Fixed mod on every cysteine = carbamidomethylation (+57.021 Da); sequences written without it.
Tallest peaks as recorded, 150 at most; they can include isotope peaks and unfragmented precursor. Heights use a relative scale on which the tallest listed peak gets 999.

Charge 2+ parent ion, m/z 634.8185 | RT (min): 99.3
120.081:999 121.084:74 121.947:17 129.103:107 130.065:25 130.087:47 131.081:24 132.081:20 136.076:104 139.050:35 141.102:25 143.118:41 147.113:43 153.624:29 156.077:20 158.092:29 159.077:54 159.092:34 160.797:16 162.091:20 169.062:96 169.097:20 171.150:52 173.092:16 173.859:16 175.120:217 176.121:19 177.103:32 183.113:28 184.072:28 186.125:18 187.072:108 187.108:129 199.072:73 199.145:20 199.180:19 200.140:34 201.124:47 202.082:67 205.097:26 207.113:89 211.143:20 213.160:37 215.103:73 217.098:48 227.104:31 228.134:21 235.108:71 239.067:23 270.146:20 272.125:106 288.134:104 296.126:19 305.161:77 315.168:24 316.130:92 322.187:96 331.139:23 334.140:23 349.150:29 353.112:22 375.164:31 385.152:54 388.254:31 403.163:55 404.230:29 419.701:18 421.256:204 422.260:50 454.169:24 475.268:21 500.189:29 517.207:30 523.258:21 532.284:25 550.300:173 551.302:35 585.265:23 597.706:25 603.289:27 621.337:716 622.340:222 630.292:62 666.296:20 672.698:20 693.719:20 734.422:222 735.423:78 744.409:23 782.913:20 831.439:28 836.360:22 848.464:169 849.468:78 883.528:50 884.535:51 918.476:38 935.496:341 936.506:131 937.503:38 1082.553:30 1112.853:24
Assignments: 120.081 immonium F, 121.084 immonium F M+1, 158.092 y1-NH3, 159.077 a2, 169.062 b2-H2O, 175.120 y1, 176.121 y1 M+1, 177.103 int. GF-CO, 184.072 int. SN-H2O, 187.072 b2, 200.140 int. NI-CO, 202.082 int. SN, 205.097 int. GF, 207.113 int. FS-CO, 217.098 int. FS-H2O, 228.134 int. NI, 235.108 int. FS, 305.161 y2-NH3, 315.168 int. SNI, 316.130 b3-H2O, 322.187 y2, 331.139 int. FSN-H2O, 334.140 b3, 349.150 int. FSN, 403.163 b4-H2O, 404.230 y3-NH3, 421.256 y3, 422.260 y3 M+1, 517.207 b5-H2O, 532.284 y4-H2O, 550.300 y4, 551.302 y4 M+1, 621.337 y5, 622.340 y5 M+1, 630.292 b6-H2O, 734.422 y6, 735.423 y6 M+1, 831.439 y7-NH3, 848.464 y7, 849.468 y7 M+1, 918.476 y8-NH3, 935.496 y8, 936.506 y8 M+1, 937.503 y8 M+2
Top hit: EGFSNIAEVFR
Confidence in the match: 0.99
Modifications: none | Formula: C57H85N15O18 | Share of listed intensity explained: 71% | Cleavages seen: 9 of 10 | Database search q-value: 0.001 | Measured neutral mass: 1267.622 Da | Residues whose order the peaks leave open: E1-G2

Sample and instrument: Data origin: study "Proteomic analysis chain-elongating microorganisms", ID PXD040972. Sample conditions: organism: Clostridium kluyveri-dominated enrichment culture; material: cell pellet; medium: mineral medium. The sample was digested using trypsin. The measurements used Q Exactive as the mass spectrometer and HCD for fragmentation.